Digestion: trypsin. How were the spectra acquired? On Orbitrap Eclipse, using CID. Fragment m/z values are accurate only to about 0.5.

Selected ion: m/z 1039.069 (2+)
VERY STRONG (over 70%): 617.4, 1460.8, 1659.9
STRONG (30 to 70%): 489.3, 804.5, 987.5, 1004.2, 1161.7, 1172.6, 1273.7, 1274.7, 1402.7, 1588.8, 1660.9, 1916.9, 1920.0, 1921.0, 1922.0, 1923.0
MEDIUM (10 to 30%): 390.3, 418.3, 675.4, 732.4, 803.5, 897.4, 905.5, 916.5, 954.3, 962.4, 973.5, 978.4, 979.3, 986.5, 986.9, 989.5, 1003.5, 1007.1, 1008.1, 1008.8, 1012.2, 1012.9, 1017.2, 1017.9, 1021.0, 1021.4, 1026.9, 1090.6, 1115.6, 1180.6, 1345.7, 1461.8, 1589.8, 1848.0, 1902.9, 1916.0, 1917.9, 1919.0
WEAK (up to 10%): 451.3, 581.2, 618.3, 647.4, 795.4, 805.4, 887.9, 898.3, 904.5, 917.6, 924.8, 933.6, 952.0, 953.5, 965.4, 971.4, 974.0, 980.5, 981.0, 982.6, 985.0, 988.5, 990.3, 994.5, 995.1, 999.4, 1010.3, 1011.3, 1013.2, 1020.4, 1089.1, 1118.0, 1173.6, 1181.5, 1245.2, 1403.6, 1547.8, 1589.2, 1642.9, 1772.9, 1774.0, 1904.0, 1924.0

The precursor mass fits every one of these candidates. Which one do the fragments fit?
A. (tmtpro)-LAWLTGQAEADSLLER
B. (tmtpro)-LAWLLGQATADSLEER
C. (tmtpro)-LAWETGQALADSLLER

(tmtpro)-LAWETGQALADSLLER, option C.

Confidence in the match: secure
Labelled peaks:
- b11, 1460.8
- y5, 617.4
- y15, 1659.9
- y14, 1588.8
- y12, 1273.7
- y13, 1402.7
- b4, 804.5
- y11, 1172.6
- b2, 489.3
- b8, 1161.7
- y9, 987.5
- b1, 418.3
- y7, 803.5
- b5, 905.5
- b7, 1090.6
- b3, 675.4
- y8, 916.5
- b11 13C, 1461.8
- b10, 1345.7
- b15, 1902.9
- y10, 1115.6
- y6, 732.4
- a1, 390.3
- b6, 962.4
- a3, 647.4
- y14²⁺, 795.4
- y5 13C, 618.3
- y13 13C, 1403.6
- b14, 1774.0
- b15 13C, 1904.0
- b4 13C, 805.4
- y8 13C, 917.6
- y11 13C, 1173.6
- y9 13C, 988.5
- b12, 1547.8